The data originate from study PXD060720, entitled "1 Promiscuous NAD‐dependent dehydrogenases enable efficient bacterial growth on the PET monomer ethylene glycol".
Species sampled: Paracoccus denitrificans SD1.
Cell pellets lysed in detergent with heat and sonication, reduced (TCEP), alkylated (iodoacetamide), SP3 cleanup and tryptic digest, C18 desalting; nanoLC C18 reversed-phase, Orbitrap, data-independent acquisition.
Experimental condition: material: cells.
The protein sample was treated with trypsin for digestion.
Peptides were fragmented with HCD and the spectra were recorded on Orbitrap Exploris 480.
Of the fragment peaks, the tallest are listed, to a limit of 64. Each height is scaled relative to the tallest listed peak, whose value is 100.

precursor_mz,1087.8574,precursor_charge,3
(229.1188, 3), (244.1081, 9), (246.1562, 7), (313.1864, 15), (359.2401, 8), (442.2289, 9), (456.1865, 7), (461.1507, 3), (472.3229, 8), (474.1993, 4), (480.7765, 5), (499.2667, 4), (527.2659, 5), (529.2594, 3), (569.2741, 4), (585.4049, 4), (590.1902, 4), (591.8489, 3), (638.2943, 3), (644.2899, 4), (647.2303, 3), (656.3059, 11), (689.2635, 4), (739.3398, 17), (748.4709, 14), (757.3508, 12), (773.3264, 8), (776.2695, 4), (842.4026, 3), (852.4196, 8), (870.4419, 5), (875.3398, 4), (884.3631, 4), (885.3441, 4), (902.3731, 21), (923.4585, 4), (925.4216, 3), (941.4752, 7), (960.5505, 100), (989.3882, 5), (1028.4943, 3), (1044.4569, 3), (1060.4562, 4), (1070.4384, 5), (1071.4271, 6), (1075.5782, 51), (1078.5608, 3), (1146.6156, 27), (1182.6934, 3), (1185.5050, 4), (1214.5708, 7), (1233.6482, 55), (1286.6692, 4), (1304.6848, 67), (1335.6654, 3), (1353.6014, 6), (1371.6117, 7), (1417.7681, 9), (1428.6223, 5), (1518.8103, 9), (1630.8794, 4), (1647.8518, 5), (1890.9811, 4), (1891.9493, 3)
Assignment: NVVESDEEWPSVGWETIASADPDYIIIAR
Est. probability: 99%
Calculated mass: 3260.5514 Da | Cleavages seen: 22 of 28 | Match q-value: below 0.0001 | Taxon: Paracoccus denitrificans | Measured neutral mass: 3260.550 Da
Annotated peaks:
(229.1188, 3) = int(VE), (244.1081, 9) = int(GW), (246.1562, 7) = y2, (313.1864, 15) = b3, (359.2401, 8) = y3, (442.2289, 9) = b4, (456.1865, 7) = unassigned, (461.1507, 3) = int(ESDE), (472.3229, 8) = y4, (474.1993, 4) = int(GWET), (480.7765, 5) = y8^2, (499.2667, 4) = unassigned, (527.2659, 5) = unassigned, (529.2594, 3) = b5, (569.2741, 4) = unassigned, (585.4049, 4) = y5, (590.1902, 4) = unassigned, (591.8489, 3) = unassigned, (638.2943, 3) = unassigned, (644.2899, 4) = b6, (647.2303, 3) = unassigned, (656.3059, 11) = int(PSVGWE), (689.2635, 4) = unassigned, (739.3398, 17) = unassigned, (748.4709, 14) = y6, (757.3508, 12) = unassigned, (773.3264, 8) = b7, (776.2695, 4) = unassigned, (842.4026, 3) = unassigned, (852.4196, 8) = unassigned, (870.4419, 5) = unassigned, (875.3398, 4) = unassigned, (884.3631, 4) = b8-18, (885.3441, 4) = b8-17, (902.3731, 21) = b8, (923.4585, 4) = unassigned, (925.4216, 3) = unassigned, (941.4752, 7) = unassigned, (960.5505, 100) = y8, (989.3882, 5) = unassigned, (1028.4943, 3) = unassigned, (1044.4569, 3) = unassigned, (1060.4562, 4) = unassigned, (1070.4384, 5) = b9-18, (1071.4271, 6) = b9-17, (1075.5782, 51) = y9, (1078.5608, 3) = y20-18^2, (1146.6156, 27) = y10, (1182.6934, 3) = unassigned, (1185.5050, 4) = b10, (1214.5708, 7) = unassigned, (1233.6482, 55) = y11, (1286.6692, 4) = y12-18, (1304.6848, 67) = y12, (1335.6654, 3) = unassigned, (1353.6014, 6) = b12-18, (1371.6117, 7) = b12, (1417.7681, 9) = y13, (1428.6223, 5) = b13, (1518.8103, 9) = y14, (1630.8794, 4) = unassigned, (1647.8518, 5) = y15, (1890.9811, 4) = unassigned, (1891.9493, 3) = unassigned